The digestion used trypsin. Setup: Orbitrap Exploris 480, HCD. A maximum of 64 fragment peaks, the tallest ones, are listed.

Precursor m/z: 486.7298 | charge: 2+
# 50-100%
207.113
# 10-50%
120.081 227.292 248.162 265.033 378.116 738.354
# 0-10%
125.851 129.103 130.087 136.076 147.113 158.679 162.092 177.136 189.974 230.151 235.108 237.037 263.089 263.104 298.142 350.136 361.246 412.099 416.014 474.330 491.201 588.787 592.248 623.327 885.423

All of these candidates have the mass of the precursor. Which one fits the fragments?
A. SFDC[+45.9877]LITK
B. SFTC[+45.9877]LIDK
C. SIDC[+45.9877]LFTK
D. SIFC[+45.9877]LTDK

Best fit: A

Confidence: 99%
Assigned peaks: [(120.081, "imm. F"), (129.103, "y1-H2O"), (130.087, "y1-NH3"), (147.113, "y1"), (207.113, "a2"), (230.151, "y2-H2O"), (235.108, "b2"), (237.037, "internal-DC[+45.9877]-CO"), (248.162, "y2"), (263.089, "internal-C[+45.9877]L"), (263.104, "internal-FD"), (265.033, "internal-DC[+45.9877]"), (350.136, "b3"), (361.246, "y3"), (378.116, "internal-DC[+45.9877]L"), (412.099, "internal-FDC[+45.9877]"), (474.330, "y4"), (491.201, "internal-DC[+45.9877]LI"), (623.327, "y5"), (738.354, "y6"), (885.423, "y7")]